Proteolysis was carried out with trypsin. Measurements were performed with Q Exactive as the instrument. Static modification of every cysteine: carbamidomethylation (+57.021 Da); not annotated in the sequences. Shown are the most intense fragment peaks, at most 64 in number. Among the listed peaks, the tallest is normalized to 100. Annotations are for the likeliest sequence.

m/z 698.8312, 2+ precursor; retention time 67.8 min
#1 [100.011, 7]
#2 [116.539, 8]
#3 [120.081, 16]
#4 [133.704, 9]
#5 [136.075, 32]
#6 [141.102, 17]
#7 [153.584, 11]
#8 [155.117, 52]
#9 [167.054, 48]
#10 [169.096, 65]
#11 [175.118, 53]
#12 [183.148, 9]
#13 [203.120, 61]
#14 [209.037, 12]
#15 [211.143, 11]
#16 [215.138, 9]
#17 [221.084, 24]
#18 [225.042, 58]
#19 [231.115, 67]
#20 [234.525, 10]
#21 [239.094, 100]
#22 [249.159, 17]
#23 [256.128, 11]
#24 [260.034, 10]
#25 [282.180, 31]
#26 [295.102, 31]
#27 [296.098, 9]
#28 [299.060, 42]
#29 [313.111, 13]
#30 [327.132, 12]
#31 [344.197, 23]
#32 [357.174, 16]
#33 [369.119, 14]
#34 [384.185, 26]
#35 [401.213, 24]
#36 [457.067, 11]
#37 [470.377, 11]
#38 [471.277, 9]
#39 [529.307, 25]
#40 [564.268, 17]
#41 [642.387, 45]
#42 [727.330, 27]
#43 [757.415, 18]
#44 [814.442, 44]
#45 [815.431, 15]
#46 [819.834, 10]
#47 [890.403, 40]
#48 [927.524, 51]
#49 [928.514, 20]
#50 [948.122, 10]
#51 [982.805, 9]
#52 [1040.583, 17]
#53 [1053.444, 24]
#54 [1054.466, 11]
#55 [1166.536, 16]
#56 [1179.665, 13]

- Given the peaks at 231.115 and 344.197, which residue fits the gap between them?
  The peaks are 113.082 apart, matching leucine or isoleucine (L/I) with residue mass 113.084.

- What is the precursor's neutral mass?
  Computed: 1395.648 Da. Method: (m/z − 1.00728) × 2.

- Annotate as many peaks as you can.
  175.118: y1, 401.213: y3, 564.268: y4, 727.330: y5, 890.403: y6, 1053.444: y7, 1166.536: y8, 231.115: b2, 344.197: b3, 384.185: y3-NH3, 203.120: a2, 136.075: imm(Y)

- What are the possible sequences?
  VMLYYYYPER (0.99)
Probable second peptide in the scan: TSPAILGDLPASVR (2+, m/z 698.89): 357.174: b4, 529.307: y5, 642.387: y6, 757.415: y7, 927.524: y9